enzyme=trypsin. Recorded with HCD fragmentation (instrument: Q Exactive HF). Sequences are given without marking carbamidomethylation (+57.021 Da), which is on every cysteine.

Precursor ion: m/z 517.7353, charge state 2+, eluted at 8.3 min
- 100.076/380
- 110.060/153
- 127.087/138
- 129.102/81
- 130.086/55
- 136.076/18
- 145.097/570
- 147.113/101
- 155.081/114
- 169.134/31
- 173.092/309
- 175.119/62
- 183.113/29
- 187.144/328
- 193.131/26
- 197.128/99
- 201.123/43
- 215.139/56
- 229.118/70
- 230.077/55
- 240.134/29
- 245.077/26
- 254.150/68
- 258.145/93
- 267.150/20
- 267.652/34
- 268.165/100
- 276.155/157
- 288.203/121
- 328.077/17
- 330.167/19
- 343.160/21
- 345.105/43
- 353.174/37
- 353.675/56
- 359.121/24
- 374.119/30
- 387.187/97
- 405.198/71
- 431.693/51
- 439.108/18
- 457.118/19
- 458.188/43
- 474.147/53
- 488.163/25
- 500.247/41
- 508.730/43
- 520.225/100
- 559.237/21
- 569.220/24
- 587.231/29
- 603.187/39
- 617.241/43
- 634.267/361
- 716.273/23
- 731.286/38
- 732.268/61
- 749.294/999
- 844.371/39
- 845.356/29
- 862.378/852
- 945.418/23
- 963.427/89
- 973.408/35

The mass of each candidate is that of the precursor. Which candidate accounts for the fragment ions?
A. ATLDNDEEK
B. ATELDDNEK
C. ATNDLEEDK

Result: A, ATLDNDEEK. b and y ions matched: 10 for A, 6 for B and 6 for C.

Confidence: 0.99
Interpreted peaks: 129.102 [y1-H2O], 130.086 [y1-NH3], 145.097 [a2], 147.113 [y1], 155.081 [b2-H2O], 173.092 [b2], 187.144 [int. TL-CO], 197.128 [int. TL-H2O], 201.123 [int. LD-CO], 215.139 [int. TL], 229.118 [int. LD], 230.077 [int. DN], 245.077 [int. DE], 258.145 [y2-H2O], 268.165 [b3-H2O], 276.155 [y2], 330.167 [int. TLD], 343.160 [int. LDN], 345.105 [int. DND], 359.121 [int. NDE], 374.119 [int. DEE], 387.187 [y3-H2O], 405.198 [y3], 431.693 [y7^2+], 458.188 [int. LDND], 474.147 [int. DNDE], 488.163 [int. NDEE], 508.730 [precursor-H2O^2+], 520.225 [y4], 617.241 [y5-NH3], 634.267 [y5], 731.286 [y6-H2O], 732.268 [y6-NH3], 749.294 [y6], 844.371 [y7-H2O], 845.356 [y7-NH3], 862.378 [y7], 945.418 [y8-H2O], 963.427 [y8]